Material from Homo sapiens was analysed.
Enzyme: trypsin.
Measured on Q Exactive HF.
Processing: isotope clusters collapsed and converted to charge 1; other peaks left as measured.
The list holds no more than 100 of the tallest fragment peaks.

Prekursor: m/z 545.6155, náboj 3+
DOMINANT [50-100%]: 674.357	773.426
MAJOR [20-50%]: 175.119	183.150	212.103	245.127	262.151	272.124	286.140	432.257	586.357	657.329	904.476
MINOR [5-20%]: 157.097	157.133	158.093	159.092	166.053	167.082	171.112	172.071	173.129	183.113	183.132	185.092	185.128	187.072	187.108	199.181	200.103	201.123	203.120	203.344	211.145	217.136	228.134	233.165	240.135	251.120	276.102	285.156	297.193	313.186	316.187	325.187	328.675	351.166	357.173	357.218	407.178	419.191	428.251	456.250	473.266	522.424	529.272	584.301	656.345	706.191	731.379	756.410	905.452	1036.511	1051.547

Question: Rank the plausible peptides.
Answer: VGDLAQFMVQNGLSR (confidence 99%)

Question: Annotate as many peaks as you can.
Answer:
175.119 y1
262.151 y2
432.257 y4
674.357 y6
773.426 y7
904.476 y8
157.097 b2
272.124 b3
456.250 b5
584.301 b6
731.379 b7
158.093 y1-NH3
245.127 y2-NH3
529.272 y5-NH3
656.345 y6-H2O
657.329 y6-NH3
328.675 y6-H2O 2+
428.251 a5
157.133 int. LA-CO
171.112 int. GL
172.071 int. NG
173.129 int. LS-CO
183.113 int. LS-H2O
185.128 int. LA
200.103 int. AQ
201.123 int. LS
228.134 int. VQ
285.156 int. NGL
286.140 int. GDL
313.186 int. LAQ
407.178 int. QFM

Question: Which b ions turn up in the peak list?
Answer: b2, b3, b5, b6 and b7.

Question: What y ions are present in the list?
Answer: y1, y2, y4, y6, y7 and y8.